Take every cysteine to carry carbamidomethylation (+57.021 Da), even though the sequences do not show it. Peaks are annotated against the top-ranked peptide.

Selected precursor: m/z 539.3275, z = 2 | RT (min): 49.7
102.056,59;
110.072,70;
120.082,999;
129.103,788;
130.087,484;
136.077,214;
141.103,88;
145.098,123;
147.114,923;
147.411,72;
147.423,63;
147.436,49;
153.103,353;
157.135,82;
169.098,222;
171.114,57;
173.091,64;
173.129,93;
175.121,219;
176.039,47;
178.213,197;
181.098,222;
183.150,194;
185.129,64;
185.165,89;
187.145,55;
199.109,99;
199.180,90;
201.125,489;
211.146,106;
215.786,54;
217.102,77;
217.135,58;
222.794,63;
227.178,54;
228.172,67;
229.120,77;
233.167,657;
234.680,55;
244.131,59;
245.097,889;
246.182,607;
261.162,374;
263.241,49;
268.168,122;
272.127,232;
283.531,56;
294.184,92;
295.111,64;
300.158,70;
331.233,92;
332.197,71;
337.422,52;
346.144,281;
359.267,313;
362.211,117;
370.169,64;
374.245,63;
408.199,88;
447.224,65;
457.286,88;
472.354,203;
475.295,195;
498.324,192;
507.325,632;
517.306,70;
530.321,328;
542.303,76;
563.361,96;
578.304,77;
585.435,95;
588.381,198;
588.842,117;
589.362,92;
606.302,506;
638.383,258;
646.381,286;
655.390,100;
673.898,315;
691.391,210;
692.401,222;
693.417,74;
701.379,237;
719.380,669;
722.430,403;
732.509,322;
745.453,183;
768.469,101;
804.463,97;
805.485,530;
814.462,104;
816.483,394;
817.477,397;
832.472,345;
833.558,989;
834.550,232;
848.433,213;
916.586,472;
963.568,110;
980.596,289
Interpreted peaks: 147.114 y_1, 246.182 y_2, 359.267 y_3, 472.354 y_4, 585.435 y_5, 732.509 y_6, 833.558 y_7, 980.596 y_8, 245.097 b_2, 346.144 b_3, 606.302 b_5, 719.380 b_6, 832.472 b_7, 129.103 y_1-H2O, 130.087 y_1-NH3, 228.172 y_4-NH3++, 916.586 y_8-CH4SO, 963.568 y_8-NH3, 181.098 b_2-CH4SO, 542.303 b_5-CH4SO, 655.390 b_6-CH4SO, 701.379 b_6-H2O, 768.469 b_7-CH4SO, 814.462 b_7-H2O, 217.102 a_2, 578.304 a_5, 691.391 a_6, 804.463 a_7, 507.325 parent-CH4SO++, 530.321 parent-H2O++, 362.211 internal-TFL, 374.245 internal-FLL, 475.295 internal-TFLL, 120.082 Imm-F, 834.550 y_7 isotope
Likeliest peptide: PM(+15.99)TFLLLVK (prob. 99%)
PTMs: oxidation on M2 | Theoretical neutral mass: 1076.6304 Da | Intensity explained: 55% | Bonds covered: 8 of 8 | Measured neutral mass: 1076.640 Da | Cleavage: one end was not made by the enzyme | Order not fixed by the main ion series: none

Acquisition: Sample conditions: run type: standard; material: synthetic tryptic peptide pool. Instrument = Orbitrap Fusion ETD; fragmentation = HCD. No biological sample was used; the peptides were synthesised.